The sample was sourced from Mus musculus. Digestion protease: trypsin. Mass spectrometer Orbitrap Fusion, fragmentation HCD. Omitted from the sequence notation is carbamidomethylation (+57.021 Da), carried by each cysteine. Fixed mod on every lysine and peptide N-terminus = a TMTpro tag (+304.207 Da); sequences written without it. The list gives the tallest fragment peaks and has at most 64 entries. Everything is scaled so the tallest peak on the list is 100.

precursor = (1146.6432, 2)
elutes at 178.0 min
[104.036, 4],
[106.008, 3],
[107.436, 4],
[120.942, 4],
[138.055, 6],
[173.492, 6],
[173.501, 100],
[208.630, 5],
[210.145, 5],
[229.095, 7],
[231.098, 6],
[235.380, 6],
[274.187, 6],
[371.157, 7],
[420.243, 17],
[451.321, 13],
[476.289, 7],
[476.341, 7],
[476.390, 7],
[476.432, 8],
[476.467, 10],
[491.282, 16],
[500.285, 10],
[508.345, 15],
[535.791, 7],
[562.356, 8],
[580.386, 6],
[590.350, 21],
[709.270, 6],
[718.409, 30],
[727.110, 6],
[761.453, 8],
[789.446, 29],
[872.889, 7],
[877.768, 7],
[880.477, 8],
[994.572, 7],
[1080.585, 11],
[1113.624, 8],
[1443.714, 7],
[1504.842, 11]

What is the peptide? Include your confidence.
- DAVQAPLNVSLNEEGK (prob. 99%)

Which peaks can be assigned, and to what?
451.321: y1, 508.345: y2, 880.477: y5, 1080.585: y7, 420.243: b1, 491.282: b2, 590.350: b3, 718.409: b4, 789.446: b5, 1113.624: b8, 562.356: a3, 761.453: a5

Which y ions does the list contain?
y1, y2, y5 and y7.

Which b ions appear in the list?
b1, b2, b3, b4, b5 and b8.

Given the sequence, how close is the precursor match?
The expected m/z is 1146.6382, making the error +4.4 ppm.